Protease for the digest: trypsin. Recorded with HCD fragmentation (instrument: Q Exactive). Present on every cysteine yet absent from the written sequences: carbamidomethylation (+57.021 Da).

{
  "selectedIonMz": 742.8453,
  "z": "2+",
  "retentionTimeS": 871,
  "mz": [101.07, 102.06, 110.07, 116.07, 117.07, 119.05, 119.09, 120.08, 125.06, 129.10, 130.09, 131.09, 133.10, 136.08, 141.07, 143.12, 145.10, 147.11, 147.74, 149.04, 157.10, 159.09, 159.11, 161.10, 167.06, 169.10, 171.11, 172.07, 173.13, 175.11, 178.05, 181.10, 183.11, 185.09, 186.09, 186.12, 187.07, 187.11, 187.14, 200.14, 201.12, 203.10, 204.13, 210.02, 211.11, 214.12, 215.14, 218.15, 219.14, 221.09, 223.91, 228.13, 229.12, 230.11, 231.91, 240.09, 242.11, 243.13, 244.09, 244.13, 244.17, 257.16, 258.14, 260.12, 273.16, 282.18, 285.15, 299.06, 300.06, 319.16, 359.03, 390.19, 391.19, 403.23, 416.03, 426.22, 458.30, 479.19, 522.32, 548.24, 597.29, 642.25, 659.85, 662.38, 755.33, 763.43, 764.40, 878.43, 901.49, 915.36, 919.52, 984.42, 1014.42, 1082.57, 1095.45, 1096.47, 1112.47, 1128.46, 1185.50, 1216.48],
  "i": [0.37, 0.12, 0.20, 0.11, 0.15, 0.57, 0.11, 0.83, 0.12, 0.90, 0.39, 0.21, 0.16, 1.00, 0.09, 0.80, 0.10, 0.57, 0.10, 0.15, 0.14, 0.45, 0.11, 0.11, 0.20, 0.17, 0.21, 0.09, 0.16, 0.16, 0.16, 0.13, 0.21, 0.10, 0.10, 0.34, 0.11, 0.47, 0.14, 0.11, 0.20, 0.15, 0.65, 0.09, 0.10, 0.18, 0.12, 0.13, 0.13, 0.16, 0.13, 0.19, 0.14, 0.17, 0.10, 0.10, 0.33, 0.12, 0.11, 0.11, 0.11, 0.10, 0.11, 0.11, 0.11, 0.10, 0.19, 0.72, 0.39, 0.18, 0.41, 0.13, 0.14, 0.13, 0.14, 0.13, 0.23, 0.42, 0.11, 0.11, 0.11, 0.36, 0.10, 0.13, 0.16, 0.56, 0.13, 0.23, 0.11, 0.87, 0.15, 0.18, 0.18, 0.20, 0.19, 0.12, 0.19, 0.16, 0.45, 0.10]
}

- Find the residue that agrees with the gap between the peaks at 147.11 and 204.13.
  The interval measures 57.02 and matches glycine (G), residue mass 57.02.

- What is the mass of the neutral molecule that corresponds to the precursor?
  M = (m/z − 1.00728) × 2 = 1483.676 Da.

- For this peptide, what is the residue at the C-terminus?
  K, that is, lysine.

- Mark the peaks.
  y1	147.11
y2	204.13
y3	319.16
y4	479.19
y5	642.25
y6	755.33
y7	915.36
y8	1014.42
y9	1128.46
y10	1185.50
b2	187.11
y1-H2O	129.10
y1-NH3	130.09
y2-H2O	186.12
b2-H2O	169.10
b3-H2O	282.18
a2	159.11
internal-SIG	258.14
internal-IGN	285.15
imm Y	136.08

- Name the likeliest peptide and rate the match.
  VSIGNVCLYCN[Deamidated]GK
Match confidence: near certain, 99%